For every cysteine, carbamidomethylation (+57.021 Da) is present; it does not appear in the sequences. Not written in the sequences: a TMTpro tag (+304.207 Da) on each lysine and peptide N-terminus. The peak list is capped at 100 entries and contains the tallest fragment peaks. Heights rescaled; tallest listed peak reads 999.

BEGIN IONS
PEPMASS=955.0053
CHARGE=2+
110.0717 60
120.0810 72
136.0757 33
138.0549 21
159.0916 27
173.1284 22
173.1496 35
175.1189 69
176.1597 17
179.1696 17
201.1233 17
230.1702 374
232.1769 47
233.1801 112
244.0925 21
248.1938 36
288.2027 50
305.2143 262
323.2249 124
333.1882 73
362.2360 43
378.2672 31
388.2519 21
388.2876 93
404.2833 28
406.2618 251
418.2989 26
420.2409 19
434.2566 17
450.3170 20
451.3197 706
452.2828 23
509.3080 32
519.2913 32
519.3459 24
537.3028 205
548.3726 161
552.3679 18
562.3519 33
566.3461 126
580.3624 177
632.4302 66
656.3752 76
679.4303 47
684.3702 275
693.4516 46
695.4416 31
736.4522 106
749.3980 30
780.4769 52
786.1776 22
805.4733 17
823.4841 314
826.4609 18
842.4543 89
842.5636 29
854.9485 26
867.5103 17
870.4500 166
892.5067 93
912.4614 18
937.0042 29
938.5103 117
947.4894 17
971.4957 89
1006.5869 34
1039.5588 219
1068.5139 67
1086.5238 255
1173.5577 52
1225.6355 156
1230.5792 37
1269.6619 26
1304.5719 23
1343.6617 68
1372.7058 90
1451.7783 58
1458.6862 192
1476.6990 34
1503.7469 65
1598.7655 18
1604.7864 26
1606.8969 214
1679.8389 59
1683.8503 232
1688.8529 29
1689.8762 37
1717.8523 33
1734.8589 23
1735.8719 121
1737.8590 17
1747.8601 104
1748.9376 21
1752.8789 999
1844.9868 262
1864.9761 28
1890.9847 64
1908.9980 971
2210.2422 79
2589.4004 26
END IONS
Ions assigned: y_1 at 451.3197; y_2 at 566.3461; y_3 at 679.4303; y_4 at 736.4522; y_5 at 823.4841; y_6 at 938.5103; y_7 at 1039.5588; y_8 at 1225.6355; y_9 at 1372.7058; y_10 at 1503.7469; b_1 at 406.2618; b_2 at 537.3028; b_3 at 684.3702; b_4 at 870.4500; b_5 at 971.4957; b_6 at 1086.5238; b_7 at 1173.5577; b_8 at 1230.5792; b_9 at 1343.6617; b_10 at 1458.6862; y_5-H2O at 805.4733; b_2-H2O at 519.2913; b_6-H2O at 1068.5139; a_1 at 378.2672; a_2 at 509.3080; a_3 at 656.3752; a_4 at 842.4543; precursor at 1908.9980; imm F at 120.0810; imm W at 159.0916; tag ion at 305.2143
Leading candidate: TMFWTDSGLDK (prob. 99%)
Modifications: only the fixed ones; Calculated mass: 1907.9948 Da; Matched intensity: 52%; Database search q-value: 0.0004; Protein: Nidogen-2 (NID2, A0A9F2WB29); Stretches of unproven order: none

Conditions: The sample material stems from Python bivittatus. Conditions of this sample: material: heart ventricle tissue; mixed: pooled feeding timepoints (TMT multiplex). Digest: trypsin. Acquisition instrument: Q Exactive HF-X. Charge deconvolution was applied to those fragments whose charge was readable.